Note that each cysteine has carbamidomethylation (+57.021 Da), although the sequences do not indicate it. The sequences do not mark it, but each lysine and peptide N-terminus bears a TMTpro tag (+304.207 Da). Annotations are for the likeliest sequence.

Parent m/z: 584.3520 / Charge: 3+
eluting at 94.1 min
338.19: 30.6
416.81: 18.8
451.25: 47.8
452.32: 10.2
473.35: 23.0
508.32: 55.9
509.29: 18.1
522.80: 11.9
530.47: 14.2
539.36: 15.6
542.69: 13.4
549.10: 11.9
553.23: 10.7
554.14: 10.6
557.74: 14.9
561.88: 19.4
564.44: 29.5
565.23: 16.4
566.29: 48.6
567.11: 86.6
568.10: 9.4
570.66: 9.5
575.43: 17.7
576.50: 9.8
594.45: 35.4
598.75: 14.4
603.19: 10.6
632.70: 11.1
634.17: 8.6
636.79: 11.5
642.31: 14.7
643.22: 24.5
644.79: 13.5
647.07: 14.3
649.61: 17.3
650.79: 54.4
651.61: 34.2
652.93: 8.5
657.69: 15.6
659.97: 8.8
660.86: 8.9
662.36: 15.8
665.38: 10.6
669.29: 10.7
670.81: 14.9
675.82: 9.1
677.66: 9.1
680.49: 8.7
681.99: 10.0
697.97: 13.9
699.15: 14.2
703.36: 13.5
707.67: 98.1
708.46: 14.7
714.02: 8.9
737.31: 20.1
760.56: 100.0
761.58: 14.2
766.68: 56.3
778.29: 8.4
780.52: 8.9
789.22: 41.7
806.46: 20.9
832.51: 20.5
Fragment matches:
- y2, 338.19
- y3, 451.25
- y4, 564.44
- y6, 806.46
- b5, 832.51
- b6++, 473.35
- b7++, 530.47
- b8++, 594.45
- b9++, 650.79
- b10++, 707.67
- b11++, 789.22
- y3 isotope, 452.32
ID: LTLAELNQILYR
Match confidence: 90%
Elemental formula: C74[13C]7H136N18[15N]2O22
Error: +1.6 ppm
Neutral mass: 1750.034 Da

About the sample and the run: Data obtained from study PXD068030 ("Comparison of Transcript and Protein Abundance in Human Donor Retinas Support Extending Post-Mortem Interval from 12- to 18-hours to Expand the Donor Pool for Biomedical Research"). organism=Homo sapiens. Conditions of this sample: material: retina (macular punch inferior to fovea); mixed in multiplex: post-mortem interval 12 h and 18 h, 7 donors; fraction: high pH fraction 90% acetonitrile. Proteolytic enzyme: trypsin. The fragmentation method was CID, and the measurements were made on Orbitrap Eclipse. Expect fragment mass errors of up to 0.5 m/z.